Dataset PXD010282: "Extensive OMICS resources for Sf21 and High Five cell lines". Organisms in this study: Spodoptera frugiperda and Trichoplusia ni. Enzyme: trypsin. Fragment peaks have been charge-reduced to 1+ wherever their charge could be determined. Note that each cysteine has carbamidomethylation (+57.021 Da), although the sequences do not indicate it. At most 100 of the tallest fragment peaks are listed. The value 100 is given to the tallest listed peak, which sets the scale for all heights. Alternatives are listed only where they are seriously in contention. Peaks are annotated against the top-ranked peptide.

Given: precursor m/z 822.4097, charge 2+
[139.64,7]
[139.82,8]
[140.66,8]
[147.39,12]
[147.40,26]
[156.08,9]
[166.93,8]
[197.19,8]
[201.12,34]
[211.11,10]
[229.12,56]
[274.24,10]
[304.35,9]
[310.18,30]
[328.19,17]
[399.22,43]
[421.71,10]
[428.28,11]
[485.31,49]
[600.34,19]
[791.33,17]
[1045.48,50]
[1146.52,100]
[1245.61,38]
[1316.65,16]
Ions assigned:
| m/z | ion |
|---|---|
| 428.28 | y4 |
| 485.31 | y5 |
| 600.34 | y6 |
| 1045.48 | y11 |
| 1146.52 | y12 |
| 1245.61 | y13 |
| 1316.65 | y14 |
| 229.12 | b2 |
| 328.19 | b3 |
| 399.22 | b4 |
| 211.11 | b2-H2O |
| 310.18 | b3-H2O |
| 201.12 | a2 |
Proposed peptide: EVVAVTGDGTN[+0.9840]DGPALK
Match probability: 0.90
Close rivals: nothing close
Elemental formula: C69H114N18O28; Precursor error: -0.1 ppm; Stretches of unproven order: E1-V2, G7-N11, P14-K17